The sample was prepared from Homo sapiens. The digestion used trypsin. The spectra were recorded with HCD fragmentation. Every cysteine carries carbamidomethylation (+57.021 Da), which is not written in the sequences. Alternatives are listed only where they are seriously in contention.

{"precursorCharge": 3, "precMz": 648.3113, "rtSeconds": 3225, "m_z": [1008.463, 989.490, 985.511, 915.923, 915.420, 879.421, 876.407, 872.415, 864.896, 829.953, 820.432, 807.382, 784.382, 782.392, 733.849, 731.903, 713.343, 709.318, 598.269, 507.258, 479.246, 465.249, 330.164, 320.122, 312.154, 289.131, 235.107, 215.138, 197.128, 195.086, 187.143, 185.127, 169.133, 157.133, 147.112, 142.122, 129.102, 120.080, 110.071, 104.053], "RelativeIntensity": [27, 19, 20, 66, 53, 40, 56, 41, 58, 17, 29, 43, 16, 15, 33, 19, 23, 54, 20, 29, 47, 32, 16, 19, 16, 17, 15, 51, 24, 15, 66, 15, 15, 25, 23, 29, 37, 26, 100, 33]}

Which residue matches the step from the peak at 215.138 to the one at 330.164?
The gap is 115.026, which matches aspartate (D), residue mass 115.027.

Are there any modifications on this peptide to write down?
No.

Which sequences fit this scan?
{"ITDFGLCKEGISDGATMK": 0.99}

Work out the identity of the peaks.
a_2 (187.143) | y_17++ 13C (915.923) | y_16++ (864.896) | y_7 (709.318) | y_17++ (915.420) | b_2 (215.138) | y_9 (879.421) | y_1-H2O (129.102) | y_14++ (733.849) | imm(M) (104.053) | y_5 (507.258) | y_10 (1008.463) | imm(F) (120.080) | b_2-H2O (197.128) | y_1 (147.112) | internal DFG (320.122) | internal CK (289.131) | b_3-H2O (312.154) | b_3 (330.164)

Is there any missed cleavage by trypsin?
1 missed, following K8.

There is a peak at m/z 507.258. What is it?
m/z 507.258 is labelled y_5, which refers to the last 5 residues (GATMK), charge 1+.

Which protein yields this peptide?
RAC-beta serine/threonine-protein kinase (AKT2, P31751), residues 291 to 308.

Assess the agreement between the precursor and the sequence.
Error -2.8 ppm vs. calculated m/z 648.3131.